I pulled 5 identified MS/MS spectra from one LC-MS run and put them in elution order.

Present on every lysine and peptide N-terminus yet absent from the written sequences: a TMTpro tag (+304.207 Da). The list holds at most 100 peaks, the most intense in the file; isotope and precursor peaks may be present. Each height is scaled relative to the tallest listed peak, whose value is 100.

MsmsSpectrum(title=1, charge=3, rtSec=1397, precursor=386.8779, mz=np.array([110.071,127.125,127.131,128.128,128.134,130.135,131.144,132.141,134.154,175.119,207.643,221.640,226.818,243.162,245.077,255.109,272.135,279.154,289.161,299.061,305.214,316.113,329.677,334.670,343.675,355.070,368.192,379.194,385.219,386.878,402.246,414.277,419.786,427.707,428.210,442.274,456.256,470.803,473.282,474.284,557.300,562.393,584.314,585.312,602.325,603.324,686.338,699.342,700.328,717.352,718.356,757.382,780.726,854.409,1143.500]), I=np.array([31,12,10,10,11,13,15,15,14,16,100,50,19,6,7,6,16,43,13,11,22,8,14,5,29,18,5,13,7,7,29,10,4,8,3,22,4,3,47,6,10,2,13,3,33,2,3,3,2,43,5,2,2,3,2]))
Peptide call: HDEALNR
Certainty: 99%
Error: +0.4 ppm; Explained intensity: 75%
Ion assignments:
m/z 110.071: H immonium
m/z 127.125: tag reporter
m/z 127.131: tag reporter
m/z 128.128: tag reporter
m/z 128.134: tag reporter
m/z 130.135: tag reporter
m/z 131.144: tag reporter
m/z 132.141: tag reporter
m/z 134.154: tag reporter
m/z 175.119: y1
m/z 221.640: b1^2
m/z 245.077: int DE
m/z 272.135: y2-NH3
m/z 279.154: b2^2
m/z 289.161: y2
m/z 305.214: intact tag
m/z 316.113: int DEA
m/z 334.670: b3-H2O^2
m/z 343.675: b3^2
m/z 379.194: b4^2
m/z 385.219: y3-NH3
m/z 386.878: parent^3
m/z 402.246: y3
m/z 414.277: a1
m/z 442.274: b1
m/z 456.256: y4-NH3
m/z 473.282: y4
m/z 474.284: y4 13C
m/z 557.300: b2
m/z 584.314: y5-H2O
m/z 585.312: y5-H2O 13C
m/z 602.325: y5
m/z 603.324: y5 13C
m/z 686.338: b3
m/z 699.342: y6-H2O
m/z 700.328: y6-NH3
m/z 717.352: y6
m/z 718.356: y6 13C
m/z 757.382: b4

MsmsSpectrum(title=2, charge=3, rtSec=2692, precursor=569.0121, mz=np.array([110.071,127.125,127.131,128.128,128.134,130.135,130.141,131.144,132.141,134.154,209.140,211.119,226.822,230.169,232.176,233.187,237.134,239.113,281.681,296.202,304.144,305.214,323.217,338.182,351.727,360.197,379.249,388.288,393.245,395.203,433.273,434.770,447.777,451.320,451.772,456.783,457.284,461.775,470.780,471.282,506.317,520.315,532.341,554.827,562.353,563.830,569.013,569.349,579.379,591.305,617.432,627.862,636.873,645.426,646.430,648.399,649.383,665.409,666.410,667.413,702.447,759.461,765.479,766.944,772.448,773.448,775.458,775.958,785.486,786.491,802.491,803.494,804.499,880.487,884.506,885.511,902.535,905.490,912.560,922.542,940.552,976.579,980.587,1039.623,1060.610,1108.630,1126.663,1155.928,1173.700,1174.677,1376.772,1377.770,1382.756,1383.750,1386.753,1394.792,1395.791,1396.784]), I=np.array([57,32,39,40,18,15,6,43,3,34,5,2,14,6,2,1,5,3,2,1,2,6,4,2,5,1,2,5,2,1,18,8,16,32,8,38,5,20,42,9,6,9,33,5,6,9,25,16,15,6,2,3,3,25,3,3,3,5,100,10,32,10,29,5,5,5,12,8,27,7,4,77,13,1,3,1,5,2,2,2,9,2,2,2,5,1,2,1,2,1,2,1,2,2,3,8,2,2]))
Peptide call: QVLGTHVSQK
Certainty: 99%
Error: -2.0 ppm; Explained intensity: 81%
Ion assignments:
m/z 110.071: H immonium
m/z 127.125: tag reporter
m/z 127.131: tag reporter
m/z 128.128: tag reporter
m/z 128.134: tag reporter
m/z 130.135: tag reporter
m/z 130.141: tag reporter
m/z 131.144: tag reporter
m/z 132.141: tag reporter
m/z 134.154: tag reporter
m/z 209.140: int HV-CO
m/z 211.119: int TH-CO
m/z 237.134: int HV
m/z 239.113: int TH
m/z 281.681: y2-NH3^2
m/z 305.214: intact tag
m/z 338.182: int THV
m/z 395.203: int GTHV
m/z 433.273: b1
m/z 451.320: y1
m/z 451.772: y5^2
m/z 461.775: b6-H2O^2
m/z 470.780: b6^2
m/z 471.282: b6^2 13C
m/z 520.315: b7^2
m/z 532.341: b2
m/z 554.827: b8-H2O^2
m/z 562.353: y2-NH3
m/z 563.830: b8^2
m/z 569.013: parent^3
m/z 569.349: parent^3 13C
m/z 579.379: y2
m/z 617.432: a3
m/z 627.862: b9^2
m/z 645.426: b3
m/z 646.430: b3 13C
m/z 648.399: y3-H2O
m/z 649.383: y3-NH3
m/z 666.410: y3
m/z 667.413: y3 13C
m/z 702.447: b4
m/z 765.479: y4
m/z 785.486: b5-H2O
m/z 786.491: b5-H2O 13C
m/z 803.494: b5
m/z 804.499: b5 13C
m/z 902.535: y5
m/z 912.560: a6
m/z 922.542: b6-H2O
m/z 940.552: b6
m/z 1039.623: b7
m/z 1060.610: y7
m/z 1126.663: b8
m/z 1173.700: y8

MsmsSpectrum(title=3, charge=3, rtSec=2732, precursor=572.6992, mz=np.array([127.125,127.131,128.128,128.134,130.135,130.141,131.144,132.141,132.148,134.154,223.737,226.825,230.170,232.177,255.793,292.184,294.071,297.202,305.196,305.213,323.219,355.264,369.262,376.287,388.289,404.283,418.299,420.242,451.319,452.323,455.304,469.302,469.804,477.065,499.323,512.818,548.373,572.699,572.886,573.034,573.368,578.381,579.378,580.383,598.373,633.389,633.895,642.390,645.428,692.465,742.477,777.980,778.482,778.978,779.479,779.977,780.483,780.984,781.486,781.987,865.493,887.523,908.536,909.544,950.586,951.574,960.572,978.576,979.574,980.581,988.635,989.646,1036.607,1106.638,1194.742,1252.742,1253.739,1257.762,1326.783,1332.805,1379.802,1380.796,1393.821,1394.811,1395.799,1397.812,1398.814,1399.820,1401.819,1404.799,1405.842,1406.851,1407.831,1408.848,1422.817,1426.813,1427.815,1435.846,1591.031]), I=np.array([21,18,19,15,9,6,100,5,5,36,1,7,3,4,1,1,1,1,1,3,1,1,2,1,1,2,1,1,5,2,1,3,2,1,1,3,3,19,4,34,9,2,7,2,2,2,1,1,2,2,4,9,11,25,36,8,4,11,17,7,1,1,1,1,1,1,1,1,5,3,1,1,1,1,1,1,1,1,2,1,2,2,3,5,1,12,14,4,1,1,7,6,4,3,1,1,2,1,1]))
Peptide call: KAESLGAK
Certainty: 90%
Error: -0.3 ppm; Explained intensity: 57%
Ion assignments:
m/z 127.125: tag reporter
m/z 127.131: tag reporter
m/z 128.128: tag reporter
m/z 128.134: tag reporter
m/z 130.135: tag reporter
m/z 130.141: tag reporter
m/z 131.144: tag reporter
m/z 132.141: tag reporter
m/z 132.148: tag reporter
m/z 134.154: tag reporter
m/z 305.213: intact tag
m/z 369.262: b1^2
m/z 451.319: y1
m/z 452.323: y1 13C
m/z 469.302: b3^2
m/z 469.804: b3^2 13C
m/z 512.818: b4^2
m/z 572.699: parent^3
m/z 573.034: parent^3 13C
m/z 573.368: parent^3 13C2
m/z 579.378: y3
m/z 580.383: y3 13C
m/z 633.389: b7^2
m/z 633.895: b7^2 13C
m/z 692.465: y4
m/z 908.536: y6
m/z 909.544: y6 13C
m/z 979.574: y7
m/z 980.581: y7 13C
m/z 1194.742: b6

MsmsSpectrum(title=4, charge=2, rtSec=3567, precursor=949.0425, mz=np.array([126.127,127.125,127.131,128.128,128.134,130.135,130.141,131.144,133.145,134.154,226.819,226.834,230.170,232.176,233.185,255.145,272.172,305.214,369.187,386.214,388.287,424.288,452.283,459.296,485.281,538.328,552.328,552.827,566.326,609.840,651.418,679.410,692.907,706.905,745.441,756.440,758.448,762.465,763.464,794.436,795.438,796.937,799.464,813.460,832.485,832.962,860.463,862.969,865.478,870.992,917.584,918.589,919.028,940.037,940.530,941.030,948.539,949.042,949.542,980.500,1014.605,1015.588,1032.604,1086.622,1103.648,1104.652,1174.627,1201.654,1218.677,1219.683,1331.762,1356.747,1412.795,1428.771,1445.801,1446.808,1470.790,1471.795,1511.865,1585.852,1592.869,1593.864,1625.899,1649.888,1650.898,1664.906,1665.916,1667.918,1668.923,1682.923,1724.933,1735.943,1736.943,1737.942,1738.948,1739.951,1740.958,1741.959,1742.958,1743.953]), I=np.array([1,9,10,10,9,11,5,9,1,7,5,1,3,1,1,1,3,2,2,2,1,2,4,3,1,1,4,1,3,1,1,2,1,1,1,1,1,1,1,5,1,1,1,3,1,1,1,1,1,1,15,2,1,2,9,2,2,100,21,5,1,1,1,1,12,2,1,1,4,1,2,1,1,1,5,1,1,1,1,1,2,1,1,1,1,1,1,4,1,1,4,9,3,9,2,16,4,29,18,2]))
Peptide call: FNIDADKVNPR
Certainty: 99%
Error: -0.5 ppm; Explained intensity: 70%
Ion assignments:
m/z 126.127: tag reporter
m/z 127.125: tag reporter
m/z 127.131: tag reporter
m/z 128.128: tag reporter
m/z 128.134: tag reporter
m/z 130.135: tag reporter
m/z 130.141: tag reporter
m/z 131.144: tag reporter
m/z 133.145: tag reporter
m/z 134.154: tag reporter
m/z 255.145: y2-NH3
m/z 272.172: y2
m/z 305.214: intact tag
m/z 369.187: y3-NH3
m/z 386.214: y3
m/z 424.288: a1
m/z 452.283: b1
m/z 459.296: y5^2
m/z 485.281: y4
m/z 538.328: a2
m/z 552.328: y7^2
m/z 552.827: y7^2 13C
m/z 566.326: b2
m/z 609.840: y8^2
m/z 651.418: a3
m/z 679.410: b3
m/z 706.905: b7^2
m/z 756.440: b8^2
m/z 794.436: b4
m/z 795.438: b4 13C
m/z 813.460: b9^2
m/z 865.478: b5
m/z 917.584: y5
m/z 918.589: y5 13C
m/z 940.037: parent-H2O^2
m/z 940.530: parent-NH3^2
m/z 941.030: parent-NH3^2 13C
m/z 949.042: parent^2
m/z 949.542: parent^2 13C
m/z 980.500: b6
m/z 1014.605: y6-H2O
m/z 1015.588: y6-NH3
m/z 1032.604: y6
m/z 1086.622: y7-NH3
m/z 1103.648: y7
m/z 1104.652: y7 13C
m/z 1201.654: y8-NH3
m/z 1218.677: y8
m/z 1219.683: y8 13C
m/z 1331.762: y9
m/z 1412.795: b7
m/z 1428.771: y10-NH3
m/z 1445.801: y10
m/z 1446.808: y10 13C
m/z 1511.865: b8
m/z 1625.899: b9

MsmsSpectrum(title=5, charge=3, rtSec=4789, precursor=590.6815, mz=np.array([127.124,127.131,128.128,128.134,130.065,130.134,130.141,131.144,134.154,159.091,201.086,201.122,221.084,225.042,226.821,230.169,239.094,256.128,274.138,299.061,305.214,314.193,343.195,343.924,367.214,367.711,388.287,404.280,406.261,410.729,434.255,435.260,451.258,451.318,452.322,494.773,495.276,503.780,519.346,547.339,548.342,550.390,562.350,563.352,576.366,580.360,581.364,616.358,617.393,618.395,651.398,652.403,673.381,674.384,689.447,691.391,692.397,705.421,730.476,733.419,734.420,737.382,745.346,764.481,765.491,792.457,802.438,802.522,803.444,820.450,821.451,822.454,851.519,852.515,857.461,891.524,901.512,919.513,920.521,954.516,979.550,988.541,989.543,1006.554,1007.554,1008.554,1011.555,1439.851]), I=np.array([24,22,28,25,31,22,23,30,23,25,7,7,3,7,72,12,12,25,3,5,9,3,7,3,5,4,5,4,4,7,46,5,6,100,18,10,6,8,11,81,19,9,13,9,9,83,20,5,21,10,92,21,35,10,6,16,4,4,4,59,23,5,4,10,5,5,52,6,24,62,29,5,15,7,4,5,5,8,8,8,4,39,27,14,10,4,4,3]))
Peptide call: EIWSVSLAEK
Certainty: 99%
Error: +0.4 ppm; Explained intensity: 76%
Ion assignments:
m/z 127.124: tag reporter
m/z 127.131: tag reporter
m/z 128.128: tag reporter
m/z 128.134: tag reporter
m/z 130.134: tag reporter
m/z 130.141: tag reporter
m/z 131.144: tag reporter
m/z 134.154: tag reporter
m/z 159.091: W immonium
m/z 201.086: int AE
m/z 201.122: int SL
m/z 256.128: int SVS-H2O
m/z 274.138: int SVS
m/z 305.214: intact tag
m/z 406.261: a1
m/z 434.255: b1
m/z 435.260: b1 13C
m/z 451.318: y1
m/z 452.322: y1 13C
m/z 519.346: a2
m/z 547.339: b2
m/z 548.342: b2 13C
m/z 562.350: y2-H2O
m/z 563.352: y2-H2O 13C
m/z 580.360: y2
m/z 581.364: y2 13C
m/z 651.398: y3
m/z 652.403: y3 13C
m/z 705.421: a3
m/z 733.419: b3
m/z 734.420: b3 13C
m/z 764.481: y4
m/z 765.491: y4 13C
m/z 792.457: a4
m/z 802.438: b4-H2O
m/z 803.444: b4-H2O 13C
m/z 820.450: b4
m/z 821.451: b4 13C
m/z 822.454: b4 13C2
m/z 851.519: y5
m/z 852.515: y5 13C
m/z 891.524: a5
m/z 901.512: b5-H2O
m/z 919.513: b5
m/z 920.521: b5 13C
m/z 988.541: b6-H2O
m/z 989.543: b6-H2O 13C
m/z 1006.554: b6
m/z 1007.554: b6 13C
m/z 1008.554: b6 13C2
Probably co-isolated: LTGLEPGELFVHR [z=3] - b3 576.366, b4 689.447, y7 857.461, y8 954.516

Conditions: The protease here was trypsin. The experiment used Orbitrap Fusion Lumos as its mass spectrometer.